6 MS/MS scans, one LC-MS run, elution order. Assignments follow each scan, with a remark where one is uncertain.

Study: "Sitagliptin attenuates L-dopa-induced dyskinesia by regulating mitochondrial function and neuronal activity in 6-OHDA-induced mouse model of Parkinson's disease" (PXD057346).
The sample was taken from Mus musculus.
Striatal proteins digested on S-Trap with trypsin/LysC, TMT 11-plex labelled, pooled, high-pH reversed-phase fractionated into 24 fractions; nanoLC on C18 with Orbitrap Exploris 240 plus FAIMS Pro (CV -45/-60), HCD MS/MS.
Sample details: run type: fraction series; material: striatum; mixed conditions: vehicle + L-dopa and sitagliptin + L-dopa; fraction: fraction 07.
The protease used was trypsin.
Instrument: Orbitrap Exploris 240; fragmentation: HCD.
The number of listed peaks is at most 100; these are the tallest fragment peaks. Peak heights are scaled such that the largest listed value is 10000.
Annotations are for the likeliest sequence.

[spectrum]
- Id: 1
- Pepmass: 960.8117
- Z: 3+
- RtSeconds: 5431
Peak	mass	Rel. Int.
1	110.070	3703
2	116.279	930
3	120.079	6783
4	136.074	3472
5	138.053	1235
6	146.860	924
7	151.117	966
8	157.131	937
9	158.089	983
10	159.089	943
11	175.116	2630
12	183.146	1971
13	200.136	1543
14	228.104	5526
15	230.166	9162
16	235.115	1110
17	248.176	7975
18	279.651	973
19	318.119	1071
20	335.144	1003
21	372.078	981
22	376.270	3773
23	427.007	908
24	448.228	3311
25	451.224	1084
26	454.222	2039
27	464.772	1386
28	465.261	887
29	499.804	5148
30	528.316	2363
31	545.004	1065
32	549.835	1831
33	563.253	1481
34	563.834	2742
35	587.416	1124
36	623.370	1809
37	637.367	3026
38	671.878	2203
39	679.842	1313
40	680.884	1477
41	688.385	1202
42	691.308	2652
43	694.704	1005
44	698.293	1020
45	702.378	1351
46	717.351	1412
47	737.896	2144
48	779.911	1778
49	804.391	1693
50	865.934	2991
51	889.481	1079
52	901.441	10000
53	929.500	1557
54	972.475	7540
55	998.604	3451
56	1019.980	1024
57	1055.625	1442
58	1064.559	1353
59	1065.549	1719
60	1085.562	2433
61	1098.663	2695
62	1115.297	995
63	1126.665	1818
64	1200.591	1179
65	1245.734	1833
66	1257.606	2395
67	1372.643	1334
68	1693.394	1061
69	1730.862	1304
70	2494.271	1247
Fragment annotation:
y1	175.116
y2	335.144
y3	448.228
y4	563.253
y5	691.308
y6	804.391
y7	901.441
y7^2+	451.224
y8	972.475
y9	1085.562
y10	1200.591
y11	1257.606
y12	1372.643
b7	998.604
b7^2+	499.804
b8	1055.625
b8^2+	528.316
b9	1126.665
b9^2+	563.834
b10^2+	637.367
b11^2+	680.884
y1-17	158.089
y2-17	318.119
b11-18^2+	671.878
b15-64	1730.862
a9	1098.663
internal PLQD	454.222
immonium F	120.079
cleaved tag	230.166
Best candidate: [TMT6plex]-LRLVATDGAFSM[Oxidation]DGDIAPLQDIC[Carbamidomethyl]R with an M+1 precursor
Assignment confidence: very high
Not ruled out: none found
Calculated monoisotopic mass: 2878.4520 Da
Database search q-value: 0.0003

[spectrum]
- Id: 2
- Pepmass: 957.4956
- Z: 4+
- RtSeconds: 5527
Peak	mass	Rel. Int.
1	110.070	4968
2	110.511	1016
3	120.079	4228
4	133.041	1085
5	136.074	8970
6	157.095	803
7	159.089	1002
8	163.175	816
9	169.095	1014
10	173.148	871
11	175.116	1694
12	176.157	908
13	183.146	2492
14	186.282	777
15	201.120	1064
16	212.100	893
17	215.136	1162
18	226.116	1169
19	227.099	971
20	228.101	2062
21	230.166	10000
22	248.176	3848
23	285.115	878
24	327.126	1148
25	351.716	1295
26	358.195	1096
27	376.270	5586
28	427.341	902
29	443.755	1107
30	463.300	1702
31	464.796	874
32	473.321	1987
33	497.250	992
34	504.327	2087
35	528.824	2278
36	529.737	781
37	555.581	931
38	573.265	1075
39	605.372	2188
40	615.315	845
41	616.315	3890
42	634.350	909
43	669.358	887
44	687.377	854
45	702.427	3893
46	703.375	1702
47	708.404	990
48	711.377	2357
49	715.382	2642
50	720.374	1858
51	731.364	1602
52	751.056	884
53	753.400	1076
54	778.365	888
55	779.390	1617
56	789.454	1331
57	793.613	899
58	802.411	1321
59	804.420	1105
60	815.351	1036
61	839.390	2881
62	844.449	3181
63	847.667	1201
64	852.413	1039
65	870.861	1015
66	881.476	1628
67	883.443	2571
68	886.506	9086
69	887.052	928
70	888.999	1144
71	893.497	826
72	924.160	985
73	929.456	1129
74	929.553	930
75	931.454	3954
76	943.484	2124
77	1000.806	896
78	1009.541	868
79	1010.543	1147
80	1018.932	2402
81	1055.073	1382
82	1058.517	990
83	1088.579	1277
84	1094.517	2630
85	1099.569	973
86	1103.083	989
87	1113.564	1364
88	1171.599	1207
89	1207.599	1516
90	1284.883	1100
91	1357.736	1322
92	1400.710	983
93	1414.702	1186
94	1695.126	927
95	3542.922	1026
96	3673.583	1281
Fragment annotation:
y1	376.270
y2	504.327
y3	605.372
y4	702.427
y4^2+	351.716
y5	789.454
y6	886.506
y6^2+	443.755
y25^3+	1113.564
b4	616.315
b5	715.382
b6	802.411
b7	931.454
b8	1094.517
b9	1207.599
y11-17^2+	720.374
immonium F	120.079
immonium Y	136.074
cleaved tag	230.166
Best candidate: [TMT6plex]-SGNQVSEYISNTFLDK[TMT6plex]QNDVEIPSPTQK[TMT6plex] with an M+1 precursor
Assignment confidence: moderate
Not ruled out: [TMT6plex]-SGNQVSEYISNTFLDK[TMT6plex]QN[Deamidated]DVEIPSPTQK[TMT6plex], very low; [TMT6plex]-SGNQVSEYISN[Deamidated]TFLDK[TMT6plex]QNDVEIPSPTQK[TMT6plex], very low
The 1 Da shift has two readings: isotope or deamidation.

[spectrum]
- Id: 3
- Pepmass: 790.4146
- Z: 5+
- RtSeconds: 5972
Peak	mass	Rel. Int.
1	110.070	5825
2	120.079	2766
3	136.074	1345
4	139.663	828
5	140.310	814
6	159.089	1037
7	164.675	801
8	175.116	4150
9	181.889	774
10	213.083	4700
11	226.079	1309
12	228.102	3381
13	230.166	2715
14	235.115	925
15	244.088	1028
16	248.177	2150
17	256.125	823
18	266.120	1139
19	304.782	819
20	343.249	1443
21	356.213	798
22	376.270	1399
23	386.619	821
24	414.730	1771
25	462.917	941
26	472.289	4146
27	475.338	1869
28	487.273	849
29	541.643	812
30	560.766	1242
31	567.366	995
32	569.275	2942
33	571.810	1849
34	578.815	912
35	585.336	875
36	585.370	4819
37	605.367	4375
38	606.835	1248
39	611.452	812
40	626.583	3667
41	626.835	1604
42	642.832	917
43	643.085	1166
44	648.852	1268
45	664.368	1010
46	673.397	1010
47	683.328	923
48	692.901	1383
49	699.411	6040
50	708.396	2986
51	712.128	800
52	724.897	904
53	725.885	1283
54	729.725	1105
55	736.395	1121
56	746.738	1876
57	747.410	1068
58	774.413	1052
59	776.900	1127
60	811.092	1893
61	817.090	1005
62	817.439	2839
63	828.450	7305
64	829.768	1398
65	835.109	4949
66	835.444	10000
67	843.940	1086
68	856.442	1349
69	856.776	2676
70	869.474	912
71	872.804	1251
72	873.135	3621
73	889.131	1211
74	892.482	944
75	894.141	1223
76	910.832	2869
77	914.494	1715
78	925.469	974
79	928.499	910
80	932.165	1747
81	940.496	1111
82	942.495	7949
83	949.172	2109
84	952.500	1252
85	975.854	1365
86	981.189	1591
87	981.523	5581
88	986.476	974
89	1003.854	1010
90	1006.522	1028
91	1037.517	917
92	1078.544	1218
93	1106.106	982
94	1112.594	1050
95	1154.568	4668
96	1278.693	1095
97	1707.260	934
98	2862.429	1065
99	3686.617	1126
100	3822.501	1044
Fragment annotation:
y1	175.116
y5	605.367
y7	817.439
y8^2+	487.273
y18^3+	729.725
y21^3+	856.442
y22^3+	894.141
b1	343.249
b2	472.289
b3	585.370
b4	699.411
b5	828.450
b6	942.495
b8	1154.568
y10-18^2+	585.336
b3-18	567.366
b6-17	925.469
a6	914.494
immonium H	110.070
immonium F	120.079
cleaved tag	230.166
y21^3+ M+1	856.776
Best candidate: [TMT6plex]-LELNENPDILHQDIQQVRDM[Oxidation]IITRPDIGFLR with an M+1 precursor
Assignment confidence: moderate
Not ruled out: none found

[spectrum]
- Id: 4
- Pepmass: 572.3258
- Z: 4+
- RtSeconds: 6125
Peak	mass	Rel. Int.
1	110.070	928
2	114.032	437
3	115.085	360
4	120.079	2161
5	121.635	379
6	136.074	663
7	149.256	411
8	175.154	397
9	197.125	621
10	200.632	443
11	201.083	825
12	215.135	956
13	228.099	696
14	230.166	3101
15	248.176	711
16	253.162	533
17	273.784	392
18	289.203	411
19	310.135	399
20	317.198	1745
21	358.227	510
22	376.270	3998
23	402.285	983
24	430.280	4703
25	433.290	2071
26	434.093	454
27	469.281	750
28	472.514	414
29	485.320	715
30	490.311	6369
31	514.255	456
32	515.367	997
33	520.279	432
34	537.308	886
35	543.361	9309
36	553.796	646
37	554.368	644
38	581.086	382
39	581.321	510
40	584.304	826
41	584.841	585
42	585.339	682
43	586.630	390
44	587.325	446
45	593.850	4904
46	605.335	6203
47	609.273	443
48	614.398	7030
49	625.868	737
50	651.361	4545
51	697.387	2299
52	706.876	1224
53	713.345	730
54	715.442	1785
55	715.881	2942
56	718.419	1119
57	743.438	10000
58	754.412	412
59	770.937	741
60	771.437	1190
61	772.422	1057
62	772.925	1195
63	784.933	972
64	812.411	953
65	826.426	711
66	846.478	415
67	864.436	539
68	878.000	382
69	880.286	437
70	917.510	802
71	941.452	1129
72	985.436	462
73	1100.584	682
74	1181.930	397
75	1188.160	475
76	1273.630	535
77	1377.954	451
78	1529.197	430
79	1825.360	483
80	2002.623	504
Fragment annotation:
y1	376.270
y2	433.290
y3	490.311
y4	605.335
y5	718.419
y6	846.478
y7	917.510
y8^2+	537.308
y9^2+	593.850
y10^2+	651.361
y11^2+	715.881
y12^2+	772.422
b1	317.198
b2	430.280
b3	543.361
b4	614.398
b5	743.438
b8	1100.584
b12^2+	784.933
y4-18	587.325
y9-17^2+	585.339
y11-18^2+	706.876
a1	289.203
a2	402.285
a3	515.367
a5	715.442
internal AE	201.083
internal LRAQ	469.281
internal EDLR	514.255
cleaved tag	230.166
y12^2+ M+1	772.925
Best candidate: [TMT6plex]-SLLAEIEDLRAQIN[Deamidated]GGK[TMT6plex]
Assignment confidence: very high
Not ruled out: none found
Calculated monoisotopic mass: 2285.2997 Da
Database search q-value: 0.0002

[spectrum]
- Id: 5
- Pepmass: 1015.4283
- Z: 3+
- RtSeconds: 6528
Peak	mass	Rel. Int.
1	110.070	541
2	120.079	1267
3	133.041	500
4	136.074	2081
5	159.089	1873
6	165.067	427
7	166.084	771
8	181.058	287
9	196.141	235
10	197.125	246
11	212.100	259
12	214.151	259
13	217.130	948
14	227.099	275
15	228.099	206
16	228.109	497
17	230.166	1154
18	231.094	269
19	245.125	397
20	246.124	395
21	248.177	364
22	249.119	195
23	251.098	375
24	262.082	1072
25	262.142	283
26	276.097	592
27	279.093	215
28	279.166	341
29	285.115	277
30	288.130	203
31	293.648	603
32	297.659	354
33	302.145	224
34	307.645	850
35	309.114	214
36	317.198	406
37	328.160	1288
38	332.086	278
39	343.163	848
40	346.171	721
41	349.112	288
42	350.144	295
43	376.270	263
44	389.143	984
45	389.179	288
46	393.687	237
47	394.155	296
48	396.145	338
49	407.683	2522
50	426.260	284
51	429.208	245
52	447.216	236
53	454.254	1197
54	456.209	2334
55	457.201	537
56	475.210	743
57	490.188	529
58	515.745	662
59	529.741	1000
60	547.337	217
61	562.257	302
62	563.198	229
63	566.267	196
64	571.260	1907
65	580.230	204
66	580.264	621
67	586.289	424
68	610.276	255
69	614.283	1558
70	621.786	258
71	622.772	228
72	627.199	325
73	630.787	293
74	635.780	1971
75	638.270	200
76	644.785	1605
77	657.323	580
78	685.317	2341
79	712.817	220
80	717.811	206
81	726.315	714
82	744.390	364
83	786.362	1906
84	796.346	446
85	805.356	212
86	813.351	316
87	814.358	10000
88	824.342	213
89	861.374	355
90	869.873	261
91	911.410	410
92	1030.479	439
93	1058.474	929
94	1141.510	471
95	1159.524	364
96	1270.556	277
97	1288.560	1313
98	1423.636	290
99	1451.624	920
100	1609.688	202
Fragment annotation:
y1	166.084
y2	279.166
b1	317.198
b2	454.254
b3	614.283
b3^2+	307.645
b4	685.317
b4^2+	343.163
b5	814.358
b5^2+	407.683
b6	911.410
b6^2+	456.209
b7	1058.474
b7^2+	529.741
b8	1159.524
b8^2+	580.264
b9	1288.560
b9^2+	644.785
b10	1451.624
b10^2+	726.315
b12^2+	869.873
b5-18	796.346
b8-18	1141.510
b8-18^2+	571.260
b9-18	1270.556
b9-18^2+	635.780
a2	426.260
a3	586.289
a4	657.323
a5	786.362
a7	1030.479
a10	1423.636
internal PF-28	217.130
internal EP	227.099
internal TE	231.094
internal PF	245.125
internal FT	249.119
internal YS	251.098
internal TC[Carbamidomethyl]	262.082
internal M[Oxidation]Q	276.097
internal DY	279.093
internal WT	288.130
internal PFT-18	328.160
internal PFT	346.171
internal SNM[Oxidation]	349.112
internal YW	350.144
internal C[Carbamidomethyl]LD	389.143
internal M[Oxidation]QL	389.179
internal TEY	394.155
internal EPFT	475.210
internal TC[Carbamidomethyl]LD	490.188
internal TEYW	580.230
internal PFTEY	638.270
immonium H	110.070
immonium F	120.079
immonium C(cam)	133.041
immonium Y	136.074
immonium W	159.089
cleaved tag	230.166
Best candidate: [TMT6plex]-SHC[Carbamidomethyl]AEPFTEYWTC[Carbamidomethyl]LDYSNM[Oxidation]QLF
Assignment confidence: high
Not ruled out: none found
Calculated monoisotopic mass: 3043.3030 Da
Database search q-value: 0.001

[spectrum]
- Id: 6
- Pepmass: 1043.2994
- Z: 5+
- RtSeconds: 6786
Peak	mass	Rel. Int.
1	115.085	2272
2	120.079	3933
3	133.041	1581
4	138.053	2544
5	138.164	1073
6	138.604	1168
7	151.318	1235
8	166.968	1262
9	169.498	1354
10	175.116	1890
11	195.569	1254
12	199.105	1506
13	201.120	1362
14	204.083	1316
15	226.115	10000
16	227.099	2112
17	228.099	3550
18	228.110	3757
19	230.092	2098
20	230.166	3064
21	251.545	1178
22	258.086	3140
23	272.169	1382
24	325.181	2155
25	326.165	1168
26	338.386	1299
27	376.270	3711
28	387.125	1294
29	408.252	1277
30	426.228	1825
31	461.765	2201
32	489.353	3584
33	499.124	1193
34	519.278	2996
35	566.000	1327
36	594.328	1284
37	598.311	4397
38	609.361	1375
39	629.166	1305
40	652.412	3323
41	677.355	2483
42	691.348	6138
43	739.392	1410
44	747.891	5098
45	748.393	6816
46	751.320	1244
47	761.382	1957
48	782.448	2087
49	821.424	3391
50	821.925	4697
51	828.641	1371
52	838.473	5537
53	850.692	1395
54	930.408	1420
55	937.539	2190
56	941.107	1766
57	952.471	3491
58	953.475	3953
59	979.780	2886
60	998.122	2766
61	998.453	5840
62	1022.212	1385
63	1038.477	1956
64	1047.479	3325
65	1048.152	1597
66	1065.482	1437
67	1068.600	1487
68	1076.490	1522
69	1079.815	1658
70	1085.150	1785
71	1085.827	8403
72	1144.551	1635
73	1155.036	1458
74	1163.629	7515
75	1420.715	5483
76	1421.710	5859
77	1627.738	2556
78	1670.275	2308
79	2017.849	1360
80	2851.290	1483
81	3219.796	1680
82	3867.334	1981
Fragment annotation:
y1	376.270
y2	489.353
y3	652.412
y5	838.473
y6	937.539
y8	1163.629
y10	1420.715
y11^2+	761.382
b4^2+	461.765
b5^2+	519.278
b7^2+	598.311
b8^2+	691.348
b9^2+	747.891
b10^2+	821.424
b12^2+	952.471
b21^3+	941.107
b23^3+	998.453
b24^3+	1047.479
b25^2+	1627.738
internal NIP	325.181
internal PEV	326.165
internal C[Carbamidomethyl]PE	387.125
internal PQVT	426.228
immonium F	120.079
immonium C(cam)	133.041
cleaved tag	230.166
b9^2+ M+1	748.393
b10^2+ M+1	821.925
y10 M+1	1421.710
Best candidate: [TMT6plex]-YGK[TMT6plex]DDSAWLFFDSMADRDGGQN[Deamidated]GFNIPQVTPC[Carbamidomethyl]PEVGEYLK[TMT6plex]
Assignment confidence: low
Not ruled out: [TMT6plex]-YGK[TMT6plex]DDSAWLFFDSMADRDGGQNGFN[Deamidated]IPQVTPC[Carbamidomethyl]PEVGEYLK[TMT6plex], very low; [TMT6plex]-YGK[TMT6plex]DDSAWLFFDSMADRDGGQNGFNIPQVTPC[Carbamidomethyl]PEVGEYLK[TMT6plex] with an M+1 precursor, very low